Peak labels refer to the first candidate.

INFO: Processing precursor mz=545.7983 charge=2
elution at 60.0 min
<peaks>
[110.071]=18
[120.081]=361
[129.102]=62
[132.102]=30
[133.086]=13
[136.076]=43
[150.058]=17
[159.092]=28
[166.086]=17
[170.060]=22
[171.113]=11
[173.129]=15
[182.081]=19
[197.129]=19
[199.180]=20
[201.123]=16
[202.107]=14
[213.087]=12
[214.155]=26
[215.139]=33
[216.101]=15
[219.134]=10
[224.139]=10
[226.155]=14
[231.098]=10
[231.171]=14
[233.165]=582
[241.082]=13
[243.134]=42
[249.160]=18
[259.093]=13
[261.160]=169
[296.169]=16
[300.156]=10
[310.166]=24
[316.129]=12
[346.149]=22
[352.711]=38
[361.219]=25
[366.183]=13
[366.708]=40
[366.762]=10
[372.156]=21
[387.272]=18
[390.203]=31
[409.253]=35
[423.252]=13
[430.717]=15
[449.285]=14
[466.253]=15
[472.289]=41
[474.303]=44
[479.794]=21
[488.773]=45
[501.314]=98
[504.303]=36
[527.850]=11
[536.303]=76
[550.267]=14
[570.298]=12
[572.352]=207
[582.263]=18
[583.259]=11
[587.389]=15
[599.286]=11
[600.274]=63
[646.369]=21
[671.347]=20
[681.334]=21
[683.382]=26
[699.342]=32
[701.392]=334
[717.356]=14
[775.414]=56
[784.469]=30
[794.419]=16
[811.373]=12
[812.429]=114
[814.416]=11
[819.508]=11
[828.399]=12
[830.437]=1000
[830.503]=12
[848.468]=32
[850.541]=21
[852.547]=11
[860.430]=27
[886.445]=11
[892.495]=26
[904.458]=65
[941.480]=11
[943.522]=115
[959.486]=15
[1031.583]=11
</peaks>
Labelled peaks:
- y1 +L, 132.10
- y2 +V, 231.17
- y3 +R, 387.27
- y4 +N, 501.31
- y5 +A, 572.35
- y6 +E, 701.39
- y7 +E, 830.44
- y8 +L, 943.52
- b2 +FL, 261.16
- b3 +E, 390.20
- b7, 860.43
- b7++, 430.72
- b8 +V, 959.49
- y6-H2O, 683.38
- y7-H2O, 812.43
- b8-H2O, 941.48
- a2, 233.17
- internal LE-CO, 215.14
- internal EE-CO, 231.10
- internal EE-H2O, 241.08
- internal LE, 243.13
- internal EE, 259.09
- F immonium, 120.08
Potential peptides:
1) FLEEANRVL [99%]
Calculated mass: 1089.5819 Da | Precursor error: +0.2 ppm | Intensity explained: 67% | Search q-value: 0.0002 | Source protein: Ribosomal RNA-processing protein 8 (RRP8, O43159) | Protein's organism: Homo sapiens | Residues whose order the peaks leave open: none

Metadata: Sample organism: Homo sapiens. Sample details: extract: HLA-I bound peptides (immunoprecipitation). The analysis was done without digesting the sample with a protease. Fragmentation by HCD; spectra measured on Orbitrap Fusion Lumos.